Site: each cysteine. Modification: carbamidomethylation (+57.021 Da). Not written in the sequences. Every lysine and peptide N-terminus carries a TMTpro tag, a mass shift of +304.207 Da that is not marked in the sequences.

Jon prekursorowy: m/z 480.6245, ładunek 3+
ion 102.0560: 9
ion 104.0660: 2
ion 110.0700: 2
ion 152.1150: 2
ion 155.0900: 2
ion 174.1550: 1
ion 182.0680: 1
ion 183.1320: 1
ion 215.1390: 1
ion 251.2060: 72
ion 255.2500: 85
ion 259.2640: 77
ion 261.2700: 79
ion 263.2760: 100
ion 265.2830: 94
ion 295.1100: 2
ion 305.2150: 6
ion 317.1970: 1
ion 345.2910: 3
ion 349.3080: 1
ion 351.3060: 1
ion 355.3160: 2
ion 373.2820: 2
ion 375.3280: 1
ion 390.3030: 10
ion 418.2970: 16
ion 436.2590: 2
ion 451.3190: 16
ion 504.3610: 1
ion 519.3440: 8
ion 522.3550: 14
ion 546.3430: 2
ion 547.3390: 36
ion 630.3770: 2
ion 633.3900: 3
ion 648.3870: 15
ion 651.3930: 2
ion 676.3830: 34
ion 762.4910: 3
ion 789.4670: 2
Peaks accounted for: y1 +K 451.3190, y2 +A 522.3550, y3 +E 651.3930, b1 +L 418.2970, b2 +E 547.3390, b3 +E 676.3830, b4 +L 789.4670, y3-H2O 633.3900, y3-H2O(2+) 317.1970, a1 390.3030, a2 519.3440, a3 648.3870, E immonium 102.0560, intact tag 305.2150
Possible identities:
#1 LEELEAK	70%
#2 LEEIEAK	25%
Observed mass: 1438.852 Da

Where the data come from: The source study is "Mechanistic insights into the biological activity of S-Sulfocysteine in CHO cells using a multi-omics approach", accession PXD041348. organism=Cricetulus griseus. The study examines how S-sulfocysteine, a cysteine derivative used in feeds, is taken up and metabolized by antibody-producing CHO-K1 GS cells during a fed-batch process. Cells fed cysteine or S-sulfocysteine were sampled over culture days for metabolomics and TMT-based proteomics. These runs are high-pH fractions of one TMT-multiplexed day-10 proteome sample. The sample: run type: fraction series; strain: CHO-K1 GS; material: cells; extract: tryptic peptides, high pH reversed-phase fraction; fraction: fraction 2. Enzyme: trypsin. Instrument of acquisition: timsTOF Pro.